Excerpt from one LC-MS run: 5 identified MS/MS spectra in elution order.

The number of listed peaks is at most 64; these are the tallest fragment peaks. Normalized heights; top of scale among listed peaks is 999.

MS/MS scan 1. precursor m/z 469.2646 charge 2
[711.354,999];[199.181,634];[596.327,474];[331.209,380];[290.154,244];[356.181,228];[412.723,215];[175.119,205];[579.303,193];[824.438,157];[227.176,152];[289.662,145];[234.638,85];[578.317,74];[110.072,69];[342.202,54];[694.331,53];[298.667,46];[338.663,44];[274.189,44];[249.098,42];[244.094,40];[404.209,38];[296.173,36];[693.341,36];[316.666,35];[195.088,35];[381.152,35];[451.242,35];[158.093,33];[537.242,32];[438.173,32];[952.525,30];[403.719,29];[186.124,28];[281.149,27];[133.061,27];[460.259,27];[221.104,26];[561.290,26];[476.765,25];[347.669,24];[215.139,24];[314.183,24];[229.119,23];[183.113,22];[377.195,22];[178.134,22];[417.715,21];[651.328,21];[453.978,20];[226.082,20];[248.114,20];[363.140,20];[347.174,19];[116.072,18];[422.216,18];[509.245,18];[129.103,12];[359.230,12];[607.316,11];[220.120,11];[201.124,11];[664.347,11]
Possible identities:
1. LLDQHGVR (99%)
PTMs: none; From protein: Prostamide/prostaglandin F synthase (PRXL2B, Q8TBF2); Residues: 60-67
Ion assignments:
[711.354,999] [y6];[199.181,634] [a2];[596.327,474] [y5];[331.209,380] [y3];[290.154,244] [y5-NH3 2+];[356.181,228] [y6 2+];[412.723,215] [y7 2+];[175.119,205] [y1];[579.303,193] [y5-NH3];[824.438,157] [y7];[227.176,152] [b2];[289.662,145] [unassigned];[234.638,85] [y4 2+];[578.317,74] [unassigned];[110.072,69] [H immonium];[342.202,54] [b3];[694.331,53] [y6-NH3];[298.667,46] [y5 2+];[338.663,44] [unassigned];[274.189,44] [y2];[249.098,42] [unassigned];[244.094,40] [int. DQ];[404.209,38] [y7-NH3 2+];[296.173,36] [unassigned];[693.341,36] [y6-H2O];[316.666,35] [unassigned];[195.088,35] [int. HG];[381.152,35] [int. DQH];[451.242,35] [y4-NH3];[158.093,33] [y1-NH3];[537.242,32] [unassigned];[438.173,32] [int. DQHG];[952.525,30] [unassigned];[403.719,29] [y7-H2O 2+];[186.124,28] [unassigned];[281.149,27] [unassigned];[133.061,27] [unassigned];[460.259,27] [precursor-H2O 2+];[221.104,26] [unassigned];[561.290,26] [unassigned];[476.765,25] [unassigned];[347.669,24] [y6-NH3 2+];[215.139,24] [unassigned];[314.183,24] [y3-NH3];[229.119,23] [int. LD];[183.113,22] [unassigned];[377.195,22] [unassigned];[178.134,22] [unassigned];[417.715,21] [unassigned];[651.328,21] [unassigned];[453.978,20] [unassigned];[226.082,20] [unassigned];[248.114,20] [unassigned];[363.140,20] [unassigned];[347.174,19] [y6-H2O 2+];[116.072,18] [unassigned];[422.216,18] [int. QHGV];[509.245,18] [unassigned];[129.103,12] [unassigned];[359.230,12] [unassigned];[607.316,11] [b5];[220.120,11] [unassigned];[201.124,11] [int. LD-CO];[664.347,11] [b6]

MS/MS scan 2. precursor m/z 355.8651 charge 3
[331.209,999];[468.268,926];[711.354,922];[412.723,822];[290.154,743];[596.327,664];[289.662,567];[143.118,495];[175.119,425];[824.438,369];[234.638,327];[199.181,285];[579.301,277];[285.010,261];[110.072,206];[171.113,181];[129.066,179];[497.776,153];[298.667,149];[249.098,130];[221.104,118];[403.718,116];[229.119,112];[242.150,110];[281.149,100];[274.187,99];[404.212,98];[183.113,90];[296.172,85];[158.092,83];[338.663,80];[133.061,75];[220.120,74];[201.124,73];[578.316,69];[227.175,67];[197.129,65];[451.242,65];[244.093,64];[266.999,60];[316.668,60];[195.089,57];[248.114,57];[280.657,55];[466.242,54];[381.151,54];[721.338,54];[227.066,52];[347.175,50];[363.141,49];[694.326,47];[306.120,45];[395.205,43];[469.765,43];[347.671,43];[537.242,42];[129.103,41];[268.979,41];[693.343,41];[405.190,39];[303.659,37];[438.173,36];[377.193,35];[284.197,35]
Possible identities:
1. AGLLDQHGVR (99%)
PTMs: none; From protein: Prostamide/prostaglandin F synthase (PRXL2B, Q8TBF2); Residues: 58-67
Ion assignments:
[331.209,999] [y3];[468.268,926] [y4];[711.354,922] [y6];[412.723,822] [y7 2+];[290.154,743] [y5-NH3 2+];[596.327,664] [y5];[289.662,567] [unassigned];[143.118,495] [int. GL-CO];[175.119,425] [y1];[824.438,369] [y7];[234.638,327] [y4 2+];[199.181,285] [int. LL-CO];[579.301,277] [y5-NH3];[285.010,261] [unassigned];[110.072,206] [H immonium];[171.113,181] [int. GL];[129.066,179] [b2];[497.776,153] [y9 2+];[298.667,149] [y5 2+];[249.098,130] [unassigned];[221.104,118] [unassigned];[403.718,116] [y7-H2O 2+];[229.119,112] [int. LD];[242.150,110] [b3];[281.149,100] [unassigned];[274.187,99] [y2];[404.212,98] [y7-NH3 2+];[183.113,90] [unassigned];[296.172,85] [unassigned];[158.092,83] [y1-NH3];[338.663,80] [unassigned];[133.061,75] [unassigned];[220.120,74] [unassigned];[201.124,73] [int. LD-CO];[578.316,69] [unassigned];[227.175,67] [int. LL];[197.129,65] [unassigned];[451.242,65] [y4-NH3];[244.093,64] [int. DQ];[266.999,60] [unassigned];[316.668,60] [unassigned];[195.089,57] [int. HG];[248.114,57] [unassigned];[280.657,55] [unassigned];[466.242,54] [unassigned];[381.151,54] [int. DQH];[721.338,54] [unassigned];[227.066,52] [unassigned];[347.175,50] [y6-H2O 2+];[363.141,49] [unassigned];[694.326,47] [y6-NH3];[306.120,45] [unassigned];[395.205,43] [unassigned];[469.765,43] [unassigned];[347.671,43] [y6-NH3 2+];[537.242,42] [unassigned];[129.103,41] [unassigned];[268.979,41] [unassigned];[693.343,41] [y6-H2O];[405.190,39] [unassigned];[303.659,37] [unassigned];[438.173,36] [int. DQHG];[377.193,35] [unassigned];[284.197,35] [int. GLL]

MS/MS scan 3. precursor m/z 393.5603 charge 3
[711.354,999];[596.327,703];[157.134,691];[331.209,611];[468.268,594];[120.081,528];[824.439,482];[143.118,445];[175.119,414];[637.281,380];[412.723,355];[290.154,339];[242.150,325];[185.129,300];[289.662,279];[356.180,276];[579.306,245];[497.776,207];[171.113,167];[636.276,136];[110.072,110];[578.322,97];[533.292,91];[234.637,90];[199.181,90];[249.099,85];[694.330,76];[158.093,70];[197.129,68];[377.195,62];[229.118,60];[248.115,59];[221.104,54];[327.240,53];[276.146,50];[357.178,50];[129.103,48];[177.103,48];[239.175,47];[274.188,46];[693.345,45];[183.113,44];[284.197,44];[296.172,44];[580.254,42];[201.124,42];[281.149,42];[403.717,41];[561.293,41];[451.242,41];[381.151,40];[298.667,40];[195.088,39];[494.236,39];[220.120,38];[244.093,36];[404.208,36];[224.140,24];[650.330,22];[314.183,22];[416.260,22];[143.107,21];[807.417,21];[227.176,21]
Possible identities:
1. LAGLLDQHGVR (99%)
PTMs: none; From protein: Prostamide/prostaglandin F synthase (PRXL2B, Q8TBF2); Residues: 57-67
Ion assignments:
[711.354,999] [y6];[596.327,703] [y5];[157.134,691] [a2];[331.209,611] [y3];[468.268,594] [y4];[120.081,528] [unassigned];[824.439,482] [y7];[143.118,445] [int. GL-CO];[175.119,414] [y1];[637.281,380] [unassigned];[412.723,355] [y7 2+];[290.154,339] [y5-NH3 2+];[242.150,325] [b3];[185.129,300] [b2];[289.662,279] [unassigned];[356.180,276] [y6 2+];[579.306,245] [y5-NH3];[497.776,207] [y9 2+];[171.113,167] [int. GL];[636.276,136] [unassigned];[110.072,110] [H immonium];[578.322,97] [unassigned];[533.292,91] [y10 2+];[234.637,90] [y4 2+];[199.181,90] [int. LL-CO];[249.099,85] [unassigned];[694.330,76] [y6-NH3];[158.093,70] [y1-NH3];[197.129,68] [unassigned];[377.195,62] [unassigned];[229.118,60] [int. LD];[248.115,59] [unassigned];[221.104,54] [unassigned];[327.240,53] [unassigned];[276.146,50] [unassigned];[357.178,50] [int. LDQ];[129.103,48] [unassigned];[177.103,48] [unassigned];[239.175,47] [unassigned];[274.188,46] [y2];[693.345,45] [y6-H2O];[183.113,44] [unassigned];[284.197,44] [int. GLL];[296.172,44] [unassigned];[580.254,42] [unassigned];[201.124,42] [int. LD-CO];[281.149,42] [unassigned];[403.717,41] [y7-H2O 2+];[561.293,41] [unassigned];[451.242,41] [y4-NH3];[381.151,40] [int. DQH];[298.667,40] [y5 2+];[195.088,39] [int. HG];[494.236,39] [int. LDQH];[220.120,38] [unassigned];[244.093,36] [int. DQ];[404.208,36] [y7-NH3 2+];[224.140,24] [b3-H2O];[650.330,22] [unassigned];[314.183,22] [y3-NH3];[416.260,22] [unassigned];[143.107,21] [unassigned];[807.417,21] [y7-NH3];[227.176,21] [int. LL]

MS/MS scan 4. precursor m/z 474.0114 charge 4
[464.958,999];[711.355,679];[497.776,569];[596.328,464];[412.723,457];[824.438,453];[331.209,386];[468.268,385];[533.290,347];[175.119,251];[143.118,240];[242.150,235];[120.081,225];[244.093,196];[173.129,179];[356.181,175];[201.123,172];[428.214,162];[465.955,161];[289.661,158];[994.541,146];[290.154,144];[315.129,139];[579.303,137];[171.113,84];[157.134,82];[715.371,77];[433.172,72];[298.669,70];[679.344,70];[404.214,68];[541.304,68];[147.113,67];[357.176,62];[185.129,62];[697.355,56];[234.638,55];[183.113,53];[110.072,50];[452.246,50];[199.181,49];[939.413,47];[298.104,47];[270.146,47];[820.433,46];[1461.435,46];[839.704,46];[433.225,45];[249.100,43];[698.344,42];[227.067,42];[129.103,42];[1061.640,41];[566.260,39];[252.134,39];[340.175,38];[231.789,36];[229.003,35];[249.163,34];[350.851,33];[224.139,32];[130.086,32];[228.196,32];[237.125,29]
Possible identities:
1. IAQDLSSLAGLLDQHGVR (99%)
PTMs: none; From protein: Prostamide/prostaglandin F synthase (PRXL2B, Q8TBF2); Residues: 50-67
Ion assignments:
[464.958,999] [unassigned];[711.355,679] [y6];[497.776,569] [y9 2+];[596.328,464] [y5];[412.723,457] [y7 2+];[824.438,453] [y7];[331.209,386] [y3];[468.268,385] [y4];[533.290,347] [y10 2+];[175.119,251] [y1];[143.118,240] [int. GL-CO];[242.150,235] [int. LAG];[120.081,225] [unassigned];[244.093,196] [int. QD];[173.129,179] [int. LS-CO];[356.181,175] [y6 2+];[201.123,172] [int. LS];[428.214,162] [b4];[465.955,161] [unassigned];[289.661,158] [unassigned];[994.541,146] [y9];[290.154,144] [y5-NH3 2+];[315.129,139] [int. AQD];[579.303,137] [y5-NH3];[171.113,84] [int. GL];[157.134,82] [a2];[715.371,77] [b7];[433.172,72] [unassigned];[298.669,70] [y5 2+];[679.344,70] [unassigned];[404.214,68] [y7-NH3 2+];[541.304,68] [b5];[147.113,67] [unassigned];[357.176,62] [int. QDL];[185.129,62] [b2];[697.355,56] [b7-H2O];[234.638,55] [y4 2+];[183.113,53] [int. LS-H2O];[110.072,50] [H immonium];[452.246,50] [unassigned];[199.181,49] [unassigned];[939.413,47] [unassigned];[298.104,47] [unassigned];[270.146,47] [unassigned];[820.433,46] [unassigned];[1461.435,46] [unassigned];[839.704,46] [unassigned];[433.225,45] [unassigned];[249.100,43] [unassigned];[698.344,42] [b7-NH3];[227.067,42] [unassigned];[129.103,42] [unassigned];[1061.640,41] [unassigned];[566.260,39] [unassigned];[252.134,39] [unassigned];[340.175,38] [unassigned];[231.789,36] [unassigned];[229.003,35] [unassigned];[249.163,34] [unassigned];[350.851,33] [unassigned];[224.139,32] [unassigned];[130.086,32] [unassigned];[228.196,32] [unassigned];[237.125,29] [unassigned]

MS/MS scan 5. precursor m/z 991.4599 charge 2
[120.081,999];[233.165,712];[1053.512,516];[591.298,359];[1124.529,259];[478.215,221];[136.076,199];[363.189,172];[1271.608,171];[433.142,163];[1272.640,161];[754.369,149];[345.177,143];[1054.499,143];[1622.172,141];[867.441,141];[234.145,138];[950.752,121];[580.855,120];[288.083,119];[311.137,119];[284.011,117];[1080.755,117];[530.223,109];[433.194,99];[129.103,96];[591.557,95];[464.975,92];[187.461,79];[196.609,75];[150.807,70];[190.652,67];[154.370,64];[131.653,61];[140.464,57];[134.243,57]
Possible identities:
1. FLDGDYFAGELYLDESK (99%)
PTMs: none; From protein: Prostamide/prostaglandin F synthase (PRXL2B, Q8TBF2); Residues: 81-97
Ion assignments:
[120.081,999] [F immonium];[233.165,712] [a2];[1053.512,516] [y9];[591.298,359] [y5];[1124.529,259] [y10];[478.215,221] [y4];[136.076,199] [Y immonium];[363.189,172] [y3];[1271.608,171] [y11];[433.142,163] [unassigned];[1272.640,161] [unassigned];[754.369,149] [y6];[345.177,143] [y3-H2O];[1054.499,143] [unassigned];[1622.172,141] [unassigned];[867.441,141] [y7];[234.145,138] [y2];[950.752,121] [unassigned];[580.855,120] [unassigned];[288.083,119] [int. DGD];[311.137,119] [int. YF];[284.011,117] [unassigned];[1080.755,117] [unassigned];[530.223,109] [b5-H2O];[433.194,99] [unassigned];[129.103,96] [y1-H2O];[591.557,95] [unassigned];[464.975,92] [unassigned];[187.461,79] [unassigned];[196.609,75] [unassigned];[150.807,70] [unassigned];[190.652,67] [unassigned];[154.370,64] [unassigned];[131.653,61] [unassigned];[140.464,57] [unassigned];[134.243,57] [unassigned]

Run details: Source species: Homo sapiens. Fragmentation: HCD.